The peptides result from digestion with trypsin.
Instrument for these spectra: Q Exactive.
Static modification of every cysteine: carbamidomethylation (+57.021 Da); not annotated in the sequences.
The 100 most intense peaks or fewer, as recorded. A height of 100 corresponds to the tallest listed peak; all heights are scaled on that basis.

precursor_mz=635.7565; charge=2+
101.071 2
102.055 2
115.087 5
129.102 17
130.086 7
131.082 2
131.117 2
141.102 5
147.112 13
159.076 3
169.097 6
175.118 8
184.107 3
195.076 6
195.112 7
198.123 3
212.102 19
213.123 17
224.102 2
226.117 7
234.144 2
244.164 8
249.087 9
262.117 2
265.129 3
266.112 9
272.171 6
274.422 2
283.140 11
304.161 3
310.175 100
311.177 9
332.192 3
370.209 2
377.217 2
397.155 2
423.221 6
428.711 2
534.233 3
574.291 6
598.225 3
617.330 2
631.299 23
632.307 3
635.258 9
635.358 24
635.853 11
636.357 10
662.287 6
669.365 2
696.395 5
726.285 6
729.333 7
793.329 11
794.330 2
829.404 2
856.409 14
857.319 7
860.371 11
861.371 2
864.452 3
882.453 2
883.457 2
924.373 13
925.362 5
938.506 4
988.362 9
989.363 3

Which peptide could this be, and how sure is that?
- NPAMMQEM[+15.9949]M[+15.9949]R, 98%

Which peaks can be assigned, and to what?
101.071: immonium Q, 102.055: immonium E, 175.118: y1, 184.107: a2, 195.076: b2-NH3, 212.102: b2, 265.129: b3-H2O, 266.112: b3-NH3, 283.140: b3, 397.155: b4-NH3, 534.233: y4-CH4SO, 598.225: y4, 662.287: y5-CH4SO, 726.285: y5, 793.329: y6-CH4SO, 794.330: y6-CH4SO isotope, 857.319: y6, 988.362: y7, 989.363: y7 isotope

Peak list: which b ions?
b2 and b3.

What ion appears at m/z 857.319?
m/z 857.319 corresponds to y6, i.e. the last 6 residues (MQEMMR), charge 1+.

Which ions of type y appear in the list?
y1, y4, y5, y6 and y7.

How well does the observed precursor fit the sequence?
Calculated m/z: 635.7560; error: +0.8 ppm.